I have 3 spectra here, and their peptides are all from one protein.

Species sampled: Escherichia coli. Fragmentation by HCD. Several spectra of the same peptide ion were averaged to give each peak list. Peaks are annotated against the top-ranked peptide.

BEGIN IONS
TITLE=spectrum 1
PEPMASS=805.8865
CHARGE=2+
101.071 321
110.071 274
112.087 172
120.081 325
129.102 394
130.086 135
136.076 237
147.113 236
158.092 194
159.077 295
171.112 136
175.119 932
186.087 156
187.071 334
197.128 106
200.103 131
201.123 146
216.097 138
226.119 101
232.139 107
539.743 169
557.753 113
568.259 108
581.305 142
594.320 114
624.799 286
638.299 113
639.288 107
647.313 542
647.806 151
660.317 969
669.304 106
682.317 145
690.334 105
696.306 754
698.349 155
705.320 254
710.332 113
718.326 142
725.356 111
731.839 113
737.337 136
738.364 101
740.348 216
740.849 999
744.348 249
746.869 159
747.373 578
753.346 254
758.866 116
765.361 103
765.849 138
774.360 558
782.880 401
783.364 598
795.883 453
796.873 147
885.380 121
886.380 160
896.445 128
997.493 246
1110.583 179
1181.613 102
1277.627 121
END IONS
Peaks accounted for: 175.119 y1 +R | 232.139 y2 +G | 581.305 y5 +TTF | 896.445 y8 +VSE | 997.493 y9 +T | 1110.583 y10 +L | 1181.613 y11 +A | 187.071 b2 +DA | 158.092 y1-NH3 | 159.077 a2 | 796.873 parent-H2O++ | 101.071 immonium Q | 112.087 immonium R-NH3 | 120.081 immonium F
Candidate: DAQS(+27.99)ALTVSETTFGR
Confidence in the match: highly likely, 90%
Lower-ranked matches: (+27.99)-DAQSALTVSETTFGR [less likely, 5%]
The doubt is over which residue is modified.

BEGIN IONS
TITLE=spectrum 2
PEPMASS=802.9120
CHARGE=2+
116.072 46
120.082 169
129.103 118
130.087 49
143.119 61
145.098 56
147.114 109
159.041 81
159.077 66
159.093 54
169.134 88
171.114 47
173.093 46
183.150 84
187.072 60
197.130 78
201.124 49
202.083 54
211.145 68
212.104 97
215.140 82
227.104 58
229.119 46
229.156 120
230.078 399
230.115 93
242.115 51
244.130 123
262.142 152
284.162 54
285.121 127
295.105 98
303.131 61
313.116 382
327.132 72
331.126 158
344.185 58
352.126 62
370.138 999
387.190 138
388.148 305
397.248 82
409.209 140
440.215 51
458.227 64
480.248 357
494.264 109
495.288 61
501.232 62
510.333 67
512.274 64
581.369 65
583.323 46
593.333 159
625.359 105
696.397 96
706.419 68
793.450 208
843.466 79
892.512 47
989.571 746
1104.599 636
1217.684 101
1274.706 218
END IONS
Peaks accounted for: 147.114 y1 +K | 262.142 y2 +D | 409.209 y3 +F | 480.248 y4 +A | 593.333 y5 +I | 706.419 y6 +L | 793.450 y7 +S | 892.512 y8 +V | 989.571 y9 +P | 495.288 y9++ | 1104.599 y10 +D | 1217.684 y11 +I | 1274.706 y12 +G | 159.041 b1 +(+43.01)-D | 230.078 b2 +A | 331.126 b3 +T | 388.148 b4 +G | 501.232 b5 +I | 129.103 y1-H2O | 130.087 y1-NH3 | 244.130 y2-H2O | 313.116 b3-H2O | 370.138 b4-H2O | 202.083 a2 | 303.131 a3 | 143.119 internal GI-CO | 145.098 internal AT-CO | 159.077 internal TG | 169.134 internal PV-CO | 171.114 internal GI | 173.093 internal AT | 197.130 internal PV | 201.124 internal SL | 212.104 internal ATG-H2O | 229.119 internal ID | 230.115 internal ATG | 284.162 internal PVS | 387.190 internal TGID | 397.248 internal PVSL | 510.333 internal PVSLI | 581.369 internal PVSLIA | 120.082 immonium F
Candidate: (+43.01)-DATGIDPVSLIAFDK
Confidence in the match: almost certain, 99%
Lower-ranked matches: nothing close

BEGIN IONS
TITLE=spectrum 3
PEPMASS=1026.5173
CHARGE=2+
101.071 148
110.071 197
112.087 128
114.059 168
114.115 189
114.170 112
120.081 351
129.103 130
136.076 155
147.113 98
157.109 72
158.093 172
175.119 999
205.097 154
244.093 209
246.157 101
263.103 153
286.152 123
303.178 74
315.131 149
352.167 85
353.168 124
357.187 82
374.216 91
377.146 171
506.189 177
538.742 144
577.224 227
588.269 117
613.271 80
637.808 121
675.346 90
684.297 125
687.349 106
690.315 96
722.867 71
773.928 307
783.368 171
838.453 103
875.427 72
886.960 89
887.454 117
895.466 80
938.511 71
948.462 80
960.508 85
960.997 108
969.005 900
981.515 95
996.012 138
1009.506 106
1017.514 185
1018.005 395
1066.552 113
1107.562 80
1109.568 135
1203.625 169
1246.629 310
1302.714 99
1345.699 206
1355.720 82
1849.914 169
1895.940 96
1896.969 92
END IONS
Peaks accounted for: 175.119 y1 +R | 246.157 y2 +A | 303.178 y3 +G | 374.216 y4 +A | 838.453 y16++ | 895.466 y17++ +N | 969.005 y18++ +F | 263.103 b2 +DF | 377.146 b3 +N | 538.742 b9++ | 637.808 b11++ +VV | 687.349 b12++ +V | 722.867 b13++ +A | 875.427 b16++ +YAA | 157.109 y1-H2O | 158.093 y1-NH3 | 286.152 y3-NH3 | 357.187 y4-NH3 | 886.960 y17-NH3++ | 1017.514 parent-H2O++ | 1018.005 parent-NH3++ | 101.071 immonium Q | 110.071 immonium H | 112.087 immonium R-NH3 | 120.081 immonium F | 136.076 immonium Y | 887.454 y17-NH3++ 13C
Candidate: DFNEALVHQVVVAYAAGAR + a sodium ion in place of a proton (+21.982 Da) (site open)
Confidence in the match: almost certain, 99%
Lower-ranked matches: nothing close

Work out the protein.
Large ribosomal subunit protein uL4 (rplD, P60723).

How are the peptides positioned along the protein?
DAQSALTVSETTFGR (7-21), DFNEALVHQVVVAYAAGAR (22-40), DATGIDPVSLIAFDK (171-185).

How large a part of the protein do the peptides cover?
Covered: 49 of 201 residues = 24%.